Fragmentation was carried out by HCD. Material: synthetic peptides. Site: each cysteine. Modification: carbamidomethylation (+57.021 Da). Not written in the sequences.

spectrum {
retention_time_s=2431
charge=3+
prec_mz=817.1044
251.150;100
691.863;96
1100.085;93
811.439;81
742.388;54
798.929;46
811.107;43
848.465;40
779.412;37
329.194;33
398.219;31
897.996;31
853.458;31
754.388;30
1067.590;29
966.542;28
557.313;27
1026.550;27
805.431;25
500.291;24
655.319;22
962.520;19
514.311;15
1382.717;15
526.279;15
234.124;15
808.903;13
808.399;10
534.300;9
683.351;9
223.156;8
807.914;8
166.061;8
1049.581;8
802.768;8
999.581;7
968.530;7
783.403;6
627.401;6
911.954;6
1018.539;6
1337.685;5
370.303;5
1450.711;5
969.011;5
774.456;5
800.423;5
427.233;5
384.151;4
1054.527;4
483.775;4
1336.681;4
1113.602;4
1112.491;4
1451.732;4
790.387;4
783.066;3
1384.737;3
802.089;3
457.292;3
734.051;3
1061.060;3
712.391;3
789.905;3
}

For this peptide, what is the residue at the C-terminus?
Arginine (R).

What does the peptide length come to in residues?
The peptide is 22 residues long.

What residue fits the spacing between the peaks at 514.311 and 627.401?
The gap amounts to 113.090; the matching residue is leucine or isoleucine (L/I) at residue mass 113.084.

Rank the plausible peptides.
1. LHFQEVVLTPGDNPQFLGKPGR	secure, 99%

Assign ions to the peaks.
329.194 → y3
457.292 → y4
514.311 → y5
627.401 → y6
774.456 → y7
999.581 → y9
500.291 → y9(2+)
557.313 → y10(2+)
1382.717 → y13
691.863 → y13(2+)
742.388 → y14(2+)
798.929 → y15(2+)
848.465 → y16(2+)
897.996 → y17(2+)
962.520 → y18(2+)
1026.550 → y19(2+)
1100.085 → y20(2+)
779.412 → y21(3+)
251.150 → b2
398.219 → b3
526.279 → b4
655.319 → b5
754.388 → b6
853.458 → b7
427.233 → b7(2+)
966.542 → b8
483.775 → b8(2+)
1067.590 → b9
534.300 → b9(2+)
1336.681 → b12
911.954 → b16(2+)
1061.060 → b19(2+)
683.351 → y13-NH3(2+)
1049.581 → b9-H2O
223.156 → a2
811.107 → p-H2O(3+)
384.151 → PGDN internal
811.439 → p-H2O(3+) iso1
1337.685 → b12 iso1